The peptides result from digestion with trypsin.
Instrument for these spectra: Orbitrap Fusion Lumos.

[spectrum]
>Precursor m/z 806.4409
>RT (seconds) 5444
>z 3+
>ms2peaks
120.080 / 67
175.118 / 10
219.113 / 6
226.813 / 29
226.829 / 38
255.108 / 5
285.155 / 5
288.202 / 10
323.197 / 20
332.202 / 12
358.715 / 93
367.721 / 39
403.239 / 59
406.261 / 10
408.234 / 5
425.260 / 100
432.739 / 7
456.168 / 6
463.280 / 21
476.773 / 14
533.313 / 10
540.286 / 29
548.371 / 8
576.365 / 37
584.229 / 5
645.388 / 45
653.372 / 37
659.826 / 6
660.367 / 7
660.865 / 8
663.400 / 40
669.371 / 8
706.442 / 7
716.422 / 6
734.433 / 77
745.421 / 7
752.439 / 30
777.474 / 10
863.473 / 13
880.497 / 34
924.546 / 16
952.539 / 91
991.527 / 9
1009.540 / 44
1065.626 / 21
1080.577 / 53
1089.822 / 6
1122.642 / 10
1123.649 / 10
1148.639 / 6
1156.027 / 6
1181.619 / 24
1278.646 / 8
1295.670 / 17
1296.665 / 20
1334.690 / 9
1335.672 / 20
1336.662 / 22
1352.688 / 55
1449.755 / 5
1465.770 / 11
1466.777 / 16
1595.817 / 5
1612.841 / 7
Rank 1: (tmtpro)-TGISAAFLGNTAEQVIDHLR
Confidence: 99%
Modifications: a TMTpro tag on the N-terminus
Theoretical neutral mass: 2416.3035 Da
Cleavages seen: 19 of 19
Order taken from the database: none
Interpreted peaks: imm(F) 120.080, y1 175.118, internal AF 219.113, internal LGN 285.155, y2 288.202, y6-H2O(2+) 367.721, b1 406.261, y3-NH3 408.234, y3 425.260, b2 463.280, y4 540.286, a3 548.371, b3 576.365, b4-H2O 645.388, y5 653.372, b4 663.400, a5 706.442, b5-H2O 716.422, b5 734.433, y6 752.439, y7-NH3 863.473, y7 880.497, a7 924.546, b7 952.539, y8-H2O 991.527, y8 1009.540, b8 1065.626, y9 1080.577, b9 1122.642, b9 M+1 1123.649, y10 1181.619, y11-NH3 1278.646, y11 1295.670, y11 M+1 1296.665, y12-NH3 1335.672, y12 1352.688, y13 1465.770, y13 M+1 1466.777, y14-NH3 1595.817, y14 1612.841